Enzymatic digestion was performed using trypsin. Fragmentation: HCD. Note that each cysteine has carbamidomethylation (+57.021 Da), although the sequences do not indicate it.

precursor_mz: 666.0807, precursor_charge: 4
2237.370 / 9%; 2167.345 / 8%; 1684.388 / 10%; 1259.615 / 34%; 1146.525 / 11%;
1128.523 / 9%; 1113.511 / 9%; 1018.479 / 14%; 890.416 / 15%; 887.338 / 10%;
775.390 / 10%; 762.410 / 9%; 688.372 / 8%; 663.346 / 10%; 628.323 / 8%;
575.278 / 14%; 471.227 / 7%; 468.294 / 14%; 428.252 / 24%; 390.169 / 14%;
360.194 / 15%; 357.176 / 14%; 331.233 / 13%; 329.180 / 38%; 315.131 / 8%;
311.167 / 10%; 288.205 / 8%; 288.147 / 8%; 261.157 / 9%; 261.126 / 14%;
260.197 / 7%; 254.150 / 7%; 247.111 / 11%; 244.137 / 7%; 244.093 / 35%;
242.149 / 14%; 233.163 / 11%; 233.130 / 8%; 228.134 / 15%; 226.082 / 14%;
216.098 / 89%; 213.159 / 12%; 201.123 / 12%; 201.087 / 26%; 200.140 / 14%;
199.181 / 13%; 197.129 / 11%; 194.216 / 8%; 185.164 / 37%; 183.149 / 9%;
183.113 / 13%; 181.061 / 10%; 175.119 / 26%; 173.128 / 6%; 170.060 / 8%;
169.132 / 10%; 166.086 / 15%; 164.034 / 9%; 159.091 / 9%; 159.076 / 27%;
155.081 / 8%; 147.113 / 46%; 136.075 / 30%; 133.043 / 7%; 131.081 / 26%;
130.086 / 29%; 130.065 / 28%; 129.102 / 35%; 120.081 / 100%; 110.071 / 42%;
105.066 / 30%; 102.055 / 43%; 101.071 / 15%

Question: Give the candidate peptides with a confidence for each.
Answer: SQIVM(+15.99)LEASAENILQQDFCHAIK
Conf.: very high, 99%

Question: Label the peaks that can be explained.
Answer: 101.071 immonium Q; 102.055 immonium E; 110.071 immonium H; 120.081 immonium F; 129.102 y1-H2O; 130.086 y1-NH3; 131.081 int. AS-CO; 133.043 immonium C(cam); 147.113 y1; 159.076 int. AS; 185.164 int. IV-CO; 200.140 int. NI-CO; 201.087 int. EA; 213.159 int. IV; 216.098 b2; 226.082 int. EN-H2O; 228.134 int. NI; 233.130 int. M(+15.99)L-CO; 242.149 int. QI; 244.093 int. EN; 247.111 int. VM(+15.99); 260.197 y2; 261.126 int. M(+15.99)L; 311.167 b3-H2O; 315.131 int. AEN; 329.180 b3; 331.233 y3; 357.176 int. ENI; 360.194 int. IVM(+15.99); 390.169 int. M(+15.99)LE; 428.252 b4; 468.294 y4; 575.278 b5; 628.323 y5; 688.372 b6; 775.390 y6; 890.416 y7; 1018.479 y8; 1128.523 y9-H2O; 1146.525 y9; 1259.615 y10